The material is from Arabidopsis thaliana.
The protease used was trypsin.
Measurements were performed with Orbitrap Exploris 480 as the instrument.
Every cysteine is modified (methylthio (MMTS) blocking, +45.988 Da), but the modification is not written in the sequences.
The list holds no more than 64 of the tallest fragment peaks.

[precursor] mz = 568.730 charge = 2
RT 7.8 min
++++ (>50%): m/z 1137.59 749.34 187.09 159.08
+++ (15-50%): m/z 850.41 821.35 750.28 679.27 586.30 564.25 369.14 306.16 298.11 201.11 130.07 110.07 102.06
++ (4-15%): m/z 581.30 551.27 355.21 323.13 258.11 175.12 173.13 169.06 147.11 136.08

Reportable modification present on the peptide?
Modifications to report: none.

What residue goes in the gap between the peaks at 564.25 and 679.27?
Here the gap is 115.02, a match for aspartate (D) with its residue mass of 115.03.

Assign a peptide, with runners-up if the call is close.
EGEAADEEMR
Probability correct: 99%
Alternative assignments: n/a

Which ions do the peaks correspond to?
102.06 [a1] | 169.06 [b2-H2O] | 175.12 [y1] | 258.11 [internal-GEA] | 298.11 [b3-H2O] | 306.16 [y2] | 369.14 [b4-H2O] | 564.25 [y4] | 679.27 [y5] | 821.35 [y7]